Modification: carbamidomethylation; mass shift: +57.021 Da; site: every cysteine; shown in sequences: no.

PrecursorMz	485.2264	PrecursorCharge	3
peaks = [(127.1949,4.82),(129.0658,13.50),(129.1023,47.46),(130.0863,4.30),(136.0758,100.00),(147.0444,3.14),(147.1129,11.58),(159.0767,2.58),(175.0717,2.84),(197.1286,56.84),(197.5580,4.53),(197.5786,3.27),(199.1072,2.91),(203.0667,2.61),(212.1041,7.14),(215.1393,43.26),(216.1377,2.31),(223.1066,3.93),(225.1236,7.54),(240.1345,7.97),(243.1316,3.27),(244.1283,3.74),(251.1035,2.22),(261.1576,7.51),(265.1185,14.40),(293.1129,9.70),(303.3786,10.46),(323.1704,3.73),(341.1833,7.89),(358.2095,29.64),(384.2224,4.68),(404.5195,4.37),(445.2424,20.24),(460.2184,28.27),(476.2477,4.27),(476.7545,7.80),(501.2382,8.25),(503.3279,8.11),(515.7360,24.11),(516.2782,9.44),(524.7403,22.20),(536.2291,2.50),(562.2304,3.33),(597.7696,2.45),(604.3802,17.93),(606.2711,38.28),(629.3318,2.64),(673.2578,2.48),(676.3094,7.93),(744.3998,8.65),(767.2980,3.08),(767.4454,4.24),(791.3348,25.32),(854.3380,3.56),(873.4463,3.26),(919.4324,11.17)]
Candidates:
* EIYEKDCASPNK	secure
Chemical formula: C61H96N16O23S
Calculated mass: 1452.6555 Da
Cleavages seen: 10 of 11
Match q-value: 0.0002
Fragment annotation:
- 136.0758: immonium Y
- 129.1023: y1-H2O
- 215.1393: a2
- 606.2711: y10^2+
- 358.2095: y3
- 460.2184: y8^2+
- 791.3348: y7
- 515.7360: y9-H2O^2+
- 524.7403: y9^2+
- 445.2424: y4
- 265.1185: YE-CO internal
- 147.1129: y1
- 919.4324: y8
- 293.1129: YE internal
- 516.2782: y5
- 676.3094: y6
- 341.1833: y3-NH3
- 225.1236: b2-H2O
- 261.1576: y2
- 212.1041: PN internal
- 404.5195: y10^3+
- 130.0863: y1-NH3
- 244.1283: y2-NH3
- 323.1704: b5-H2O^2+
- 243.1316: b2
- 159.0767: AS internal

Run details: Protease for the digest: trypsin. MS2 fragmentation method: HCD.